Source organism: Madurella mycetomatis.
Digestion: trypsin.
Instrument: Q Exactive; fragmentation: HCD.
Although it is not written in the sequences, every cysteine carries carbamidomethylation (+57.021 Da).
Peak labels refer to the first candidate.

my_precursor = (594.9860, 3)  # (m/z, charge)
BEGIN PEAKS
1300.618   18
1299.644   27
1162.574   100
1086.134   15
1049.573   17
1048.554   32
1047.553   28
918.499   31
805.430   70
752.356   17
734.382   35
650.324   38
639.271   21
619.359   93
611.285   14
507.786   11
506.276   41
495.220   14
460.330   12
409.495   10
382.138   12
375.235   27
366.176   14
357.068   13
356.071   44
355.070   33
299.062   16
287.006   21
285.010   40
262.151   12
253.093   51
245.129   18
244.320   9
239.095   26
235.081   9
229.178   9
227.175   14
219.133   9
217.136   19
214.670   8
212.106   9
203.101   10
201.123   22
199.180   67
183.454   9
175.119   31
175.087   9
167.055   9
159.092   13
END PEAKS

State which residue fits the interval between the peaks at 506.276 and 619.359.
It works out to 113.083, which fits leucine or isoleucine (L/I) (residue mass 113.084).

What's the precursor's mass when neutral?
(m/z − 1.00728) × 3 = 1781.936 Da.

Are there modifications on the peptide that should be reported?
None to report.

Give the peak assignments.
- 175.119: y1
- 262.151: y2
- 375.235: y3
- 506.276: y4
- 619.359: y5
- 734.382: y6
- 805.430: y7
- 918.499: y8
- 1047.553: y9
- 1162.574: y10
- 1299.644: y11
- 650.324: y11++
- 227.175: b2
- 1049.573: b10
- 245.129: y2-NH3
- 199.180: a2
- 201.123: int(SI)
- 253.093: int(HD)
- 366.176: int(IHD)
- 382.138: int(HDE)
- 495.220: int(IHDE)
- 1048.554: y9 13C

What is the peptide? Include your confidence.
ILGSIHDEIADLMLSR
Estimated confidence: near certain
Close rivals: none

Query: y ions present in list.
y1, y2, y3, y4, y5, y6, y7, y8, y9, y10 and y11.

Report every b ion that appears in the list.
b2 and b10.

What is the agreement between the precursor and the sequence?
m/z (calc) = 594.9855; error = +0.9 ppm.